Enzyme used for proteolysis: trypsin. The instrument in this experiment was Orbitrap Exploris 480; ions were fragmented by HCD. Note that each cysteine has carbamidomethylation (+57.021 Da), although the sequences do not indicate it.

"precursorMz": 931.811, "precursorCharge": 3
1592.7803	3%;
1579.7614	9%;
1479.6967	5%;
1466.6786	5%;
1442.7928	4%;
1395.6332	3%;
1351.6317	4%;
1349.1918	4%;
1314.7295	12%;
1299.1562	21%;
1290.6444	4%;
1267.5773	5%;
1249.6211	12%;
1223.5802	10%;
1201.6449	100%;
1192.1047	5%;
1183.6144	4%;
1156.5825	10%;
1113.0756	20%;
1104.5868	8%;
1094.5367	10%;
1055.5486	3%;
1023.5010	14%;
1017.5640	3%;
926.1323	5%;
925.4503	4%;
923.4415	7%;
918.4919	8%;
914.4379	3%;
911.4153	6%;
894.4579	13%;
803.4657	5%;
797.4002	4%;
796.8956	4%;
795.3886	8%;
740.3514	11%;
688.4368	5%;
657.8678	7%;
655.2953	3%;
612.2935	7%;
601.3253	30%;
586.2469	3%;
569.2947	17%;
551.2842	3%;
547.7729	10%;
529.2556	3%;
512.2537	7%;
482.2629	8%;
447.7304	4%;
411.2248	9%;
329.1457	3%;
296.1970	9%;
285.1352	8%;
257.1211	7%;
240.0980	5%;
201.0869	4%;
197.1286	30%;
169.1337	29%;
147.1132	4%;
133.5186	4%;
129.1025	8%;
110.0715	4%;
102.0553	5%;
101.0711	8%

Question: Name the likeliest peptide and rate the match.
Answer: PVVDASPEVEAEQQLPSVDDATQLKK
How sure: 99%

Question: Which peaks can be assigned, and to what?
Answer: y11 (1201.6449); y11++ (601.3253); b2 (197.1286); a2 (169.1337); y24++ (1299.1562); y20++ (1113.0756); b6 (569.2947); b10 (1023.5010); b9 (894.4579); y12 (1314.7295); y23++ (1249.6211); b12 (1223.5802); y21++ (1156.5825); b11 (1094.5367); b3 (296.1970); b4 (411.2248); y8 (918.4919); imm. Q (101.0711); y10 (1104.5868); b5 (482.2629); y1-H2O (129.1025); b8 (795.3886); y12++ (657.8678); parent-NH3+++ (926.1323); y22++ (1192.1047); b14 (1479.6967); y6 (688.4368); imm. E (102.0553); y7 (803.4657); y13 (1442.7928); b13 (1351.6317); y1 (147.1132); EA internal (201.0869); y24-NH3++ (1290.6444); PEVEAE internal (655.2953); b15 (1592.7803); b6-H2O (551.2842); AEQ internal (329.1457); y9 (1017.5640)

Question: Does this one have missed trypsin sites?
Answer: The chain stayed uncut after K25, which makes 1.